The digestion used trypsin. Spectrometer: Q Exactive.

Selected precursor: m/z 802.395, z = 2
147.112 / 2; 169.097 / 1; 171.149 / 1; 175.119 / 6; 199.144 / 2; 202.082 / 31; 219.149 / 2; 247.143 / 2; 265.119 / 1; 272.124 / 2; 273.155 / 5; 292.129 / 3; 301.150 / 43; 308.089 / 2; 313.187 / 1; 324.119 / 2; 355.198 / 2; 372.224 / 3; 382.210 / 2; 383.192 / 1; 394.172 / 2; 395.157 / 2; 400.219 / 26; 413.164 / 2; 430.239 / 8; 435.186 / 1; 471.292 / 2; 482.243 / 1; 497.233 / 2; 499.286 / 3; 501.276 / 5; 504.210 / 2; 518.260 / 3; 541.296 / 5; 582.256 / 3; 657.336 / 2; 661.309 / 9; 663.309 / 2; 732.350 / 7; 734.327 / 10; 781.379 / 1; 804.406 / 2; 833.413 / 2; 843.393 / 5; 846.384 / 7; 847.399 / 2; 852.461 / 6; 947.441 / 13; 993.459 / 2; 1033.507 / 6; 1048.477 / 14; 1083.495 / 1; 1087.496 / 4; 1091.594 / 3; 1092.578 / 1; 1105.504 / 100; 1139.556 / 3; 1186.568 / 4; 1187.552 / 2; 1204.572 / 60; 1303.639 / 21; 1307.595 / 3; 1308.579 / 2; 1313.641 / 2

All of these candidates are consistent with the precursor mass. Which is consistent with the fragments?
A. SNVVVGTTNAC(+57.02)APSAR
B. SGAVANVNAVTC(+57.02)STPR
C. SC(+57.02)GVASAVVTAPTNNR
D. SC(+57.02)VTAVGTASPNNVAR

A fits best. Ion types: b and y; matched: 15 for A, 1 for B, 1 for C and 2 for D.

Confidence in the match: 99%
Explained peaks:
| m/z | ion |
|---|---|
| 1105.50 | y11 |
| 1204.57 | y12 |
| 301.15 | b3 |
| 202.08 | b2 |
| 400.22 | b4 |
| 1303.64 | y13 |
| 1048.48 | y10 |
| 947.44 | y9 |
| 661.31 | y6 |
| 430.24 | y4 |
| 732.35 | y7 |
| 846.38 | y8 |
| 175.12 | y1 |
| 273.16 | a3 |
| 501.28 | y5 |
| 1087.50 | y11-H2O |
| 1186.57 | y12-H2O |
| 372.22 | a4 |
| 499.29 | b5 |
| 1187.55 | y12-NH3 |
| 471.29 | a5 |
| 199.14 | VV internal |
| 382.21 | b4-H2O |
| 313.19 | NVV internal |
| 171.15 | VV-CO internal |
| 383.19 | b4-NH3 |
| 169.10 | AP internal |